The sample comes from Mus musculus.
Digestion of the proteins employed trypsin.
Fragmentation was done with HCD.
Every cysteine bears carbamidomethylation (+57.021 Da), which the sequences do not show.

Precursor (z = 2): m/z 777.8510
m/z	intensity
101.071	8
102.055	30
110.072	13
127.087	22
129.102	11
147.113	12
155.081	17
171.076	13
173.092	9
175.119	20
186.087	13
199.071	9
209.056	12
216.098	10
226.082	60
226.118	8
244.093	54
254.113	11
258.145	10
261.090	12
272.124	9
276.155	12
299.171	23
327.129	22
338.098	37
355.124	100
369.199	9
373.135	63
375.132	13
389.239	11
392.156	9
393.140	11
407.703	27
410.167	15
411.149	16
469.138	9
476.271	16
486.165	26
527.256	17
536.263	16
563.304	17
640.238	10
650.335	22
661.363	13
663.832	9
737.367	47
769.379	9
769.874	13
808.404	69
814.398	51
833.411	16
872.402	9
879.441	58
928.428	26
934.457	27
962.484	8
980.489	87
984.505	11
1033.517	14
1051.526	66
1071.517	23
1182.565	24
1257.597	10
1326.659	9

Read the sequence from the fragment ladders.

Precursor neutral mass is 1553.687 Da (m/z 777.8510, charge state 2+).

y series, C-terminal end first, starting from the mass of water plus a proton (19.018):
y1 147.113: +128.095 = K
y2 276.155: +129.042 = E
y3 389.239: +113.084 = L/I
y4 476.271: +87.032 = S
y5 563.304: +87.033 = S
y6 650.335: +87.031 = S
y7 737.367: +87.032 = S
y8 808.404: +71.037 = A
y9 879.441: +71.037 = A
y10 980.489: +101.048 = T
y11 1051.526: +71.037 = A
y12 1182.565: +131.039 = M
Delta (MH+ - last y): 372.13 = a gap, not read here

For the b series, read from the N-terminus and start from a proton (1.007):
b2 244.093: +243.086 = a gap that may be D + Q, or E + N, or G + W (this step gives no order)
b3 373.135: +129.042 = E

Partial sequence: (243.086 Da)EMATAASSSSLEK. L = Leu or Ile.

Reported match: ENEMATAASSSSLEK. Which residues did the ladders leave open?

EN weighs 243.086, for the gap of 243.086.
Whole peptide: calculated 1553.688 Da, measured 1553.687.

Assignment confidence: 99%
Peak identities: 147.113 = y1, 276.155 = y2, 389.239 = y3, 476.271 = y4, 563.304 = y5, 650.335 = y6, 737.367 = y7, 808.404 = y8, 879.441 = y9, 980.489 = y10, 1051.526 = y11, 1182.565 = y12, 244.093 = b2, 373.135 = b3, 129.102 = y1-H2O, 258.145 = y2-H2O, 962.484 = y10-H2O, 1033.517 = y11-H2O, 226.082 = b2-H2O, 355.124 = b3-H2O, 486.165 = b4-H2O, 102.055 = a1, 216.098 = a2, 155.081 = int(AT-H2O), 173.092 = int(AT), 261.090 = int(EM), 375.132 = int(NEM)